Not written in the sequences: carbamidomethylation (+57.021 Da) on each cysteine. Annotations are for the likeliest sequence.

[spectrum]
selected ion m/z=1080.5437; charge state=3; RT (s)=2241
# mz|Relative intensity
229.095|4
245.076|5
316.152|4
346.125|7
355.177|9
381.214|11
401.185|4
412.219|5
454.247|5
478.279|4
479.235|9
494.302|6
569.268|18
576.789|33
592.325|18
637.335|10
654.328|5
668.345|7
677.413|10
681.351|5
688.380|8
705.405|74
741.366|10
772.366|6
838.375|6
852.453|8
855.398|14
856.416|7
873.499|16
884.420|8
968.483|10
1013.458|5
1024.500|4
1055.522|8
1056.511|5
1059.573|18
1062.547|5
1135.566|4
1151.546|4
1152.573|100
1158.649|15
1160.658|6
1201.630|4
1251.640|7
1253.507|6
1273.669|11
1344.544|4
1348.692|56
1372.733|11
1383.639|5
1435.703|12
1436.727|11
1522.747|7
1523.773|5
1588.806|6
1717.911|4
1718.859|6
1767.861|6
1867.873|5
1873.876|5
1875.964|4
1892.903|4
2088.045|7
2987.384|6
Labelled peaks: 381.214 y3, 494.302 y4, 654.328 y5, 741.366 y6, 855.398 y7, 968.483 y8, 1055.522 y9, 1152.573 y10, 576.789 y10²⁺, 1251.640 y11, 1348.692 y12, 1435.703 y13, 1522.747 y14, 1867.873 y17, 478.279 b4, 592.325 b5, 705.405 b6, 873.499 b8, 1059.573 b9, 1158.649 b10, 1273.669 b11, 637.335 b11²⁺, 1372.733 b12, 1588.806 b14, 2088.045 b19, 838.375 y7-NH3, 1135.566 y10-NH3, 688.380 b6-NH3, 1873.876 b17-H2O, 677.413 a6, 229.095 internal NN, 245.076 internal DE, 316.152 internal DVT, 346.125 internal TDE, 355.177 internal PAW, 401.185 internal WVD, 412.219 internal PSLN, 454.247 internal PAWV, 479.235 internal LHNN, 569.268 internal PAWVD, 668.345 internal PAWVDV
Top candidate: ILHNNIPAWVDVTDESSPVPSLNSCIYAK
How sure: confident, 99%
PTMs: only the fixed ones; Chemical formula: C144H223N37O46S; Monoisotopic mass: 3238.5969 Da; Precursor mass error: +3.8 ppm; Share of listed intensity explained: 82%; Bonds covered: 21 of 28; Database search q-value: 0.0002; Precursor neutral mass: 3238.609 Da

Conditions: Sample details: organism: Plasmodium falciparum; strain: NF54; extract: streptavidin pull-down of biotinylated proteins; method: nanoLC-MS/MS Orbitrap Exploris 480 DDA positive mode. The enzyme used for digestion was trypsin. MS2 fragmentation method: HCD.